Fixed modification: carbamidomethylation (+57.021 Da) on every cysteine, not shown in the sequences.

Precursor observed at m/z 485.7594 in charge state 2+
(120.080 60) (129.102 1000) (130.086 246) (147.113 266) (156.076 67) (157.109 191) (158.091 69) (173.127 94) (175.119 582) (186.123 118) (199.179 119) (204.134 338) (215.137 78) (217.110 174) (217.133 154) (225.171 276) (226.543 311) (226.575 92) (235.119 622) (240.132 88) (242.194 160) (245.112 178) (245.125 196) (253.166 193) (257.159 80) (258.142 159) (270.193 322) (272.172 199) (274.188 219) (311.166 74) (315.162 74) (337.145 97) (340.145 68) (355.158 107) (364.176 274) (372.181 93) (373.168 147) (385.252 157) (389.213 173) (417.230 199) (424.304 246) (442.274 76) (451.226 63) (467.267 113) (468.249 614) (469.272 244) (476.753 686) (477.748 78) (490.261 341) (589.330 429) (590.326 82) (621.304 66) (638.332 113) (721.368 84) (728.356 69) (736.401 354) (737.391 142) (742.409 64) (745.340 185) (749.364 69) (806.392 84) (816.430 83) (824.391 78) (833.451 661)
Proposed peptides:
  HPFVTGQGK | almost certain
Mods: none | Molecular formula: C44H67N13O12 | Bond coverage: 7 of 8 | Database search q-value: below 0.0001 | Protein match: ATP synthase gamma chain (atpG, H9UB86) | Neutral mass: 969.504 Da
Fragment matches:
* 147.113 = y1
* 204.134 = y2
* 389.213 = y4
* 490.261 = y5
* 589.330 = y6
* 736.401 = y7
* 833.451 = y8
* 417.230 = y8^2+
* 235.119 = b2
* 129.102 = y1-H2O
* 130.086 = y1-NH3
* 186.123 = y2-H2O
* 315.162 = y3-NH3
* 816.430 = y8-NH3
* 217.110 = b2-H2O
* 364.176 = b3-H2O
* 749.364 = b7-H2O
* 806.392 = b8-H2O
* 476.753 = precursor-H2O^2+
* 240.132 = int. VTG-H2O
* 258.142 = int. VTG
* 120.080 = F immonium

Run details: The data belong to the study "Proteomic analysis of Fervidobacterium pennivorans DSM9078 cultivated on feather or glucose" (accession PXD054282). The sample was prepared from Fervidobacterium pennivorans DSM 9078. Recorded for this sample: strain: DSM 9078; genome: CP003260. Proteolytic enzyme: trypsin. Instrument | Orbitrap Exploris 480.